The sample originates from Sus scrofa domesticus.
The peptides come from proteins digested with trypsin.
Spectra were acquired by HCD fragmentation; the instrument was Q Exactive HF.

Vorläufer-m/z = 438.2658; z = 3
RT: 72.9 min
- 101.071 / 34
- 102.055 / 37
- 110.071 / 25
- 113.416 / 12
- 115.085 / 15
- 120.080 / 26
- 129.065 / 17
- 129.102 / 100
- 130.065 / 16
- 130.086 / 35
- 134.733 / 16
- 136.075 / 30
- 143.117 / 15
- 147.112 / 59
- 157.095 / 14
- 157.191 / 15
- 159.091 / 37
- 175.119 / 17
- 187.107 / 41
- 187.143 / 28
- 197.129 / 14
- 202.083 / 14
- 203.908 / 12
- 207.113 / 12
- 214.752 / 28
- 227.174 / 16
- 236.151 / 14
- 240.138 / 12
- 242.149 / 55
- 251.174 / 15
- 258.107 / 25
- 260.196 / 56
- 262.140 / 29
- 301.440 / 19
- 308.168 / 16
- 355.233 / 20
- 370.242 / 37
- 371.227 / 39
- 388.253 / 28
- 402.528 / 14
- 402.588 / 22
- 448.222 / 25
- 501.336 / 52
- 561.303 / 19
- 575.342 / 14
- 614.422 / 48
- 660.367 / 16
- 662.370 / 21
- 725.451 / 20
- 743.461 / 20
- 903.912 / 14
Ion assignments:
- 147.112: y1
- 260.196: y2
- 388.253: y3
- 501.336: y4
- 251.174: y4++
- 614.422: y5
- 743.461: y6
- 370.242: b3
- 129.102: y1-H2O
- 130.086: y1-NH3
- 371.227: y3-NH3
- 725.451: y6-H2O
- 355.233: LLQ internal
- 101.071: immonium Q
- 102.055: immonium E
Putative IDs:
  LKQEAELLQLK: very high
Modified residues: none; Chemical formula: C59H105N15O18; Stretches of unproven order: L1-Q3, E4-A5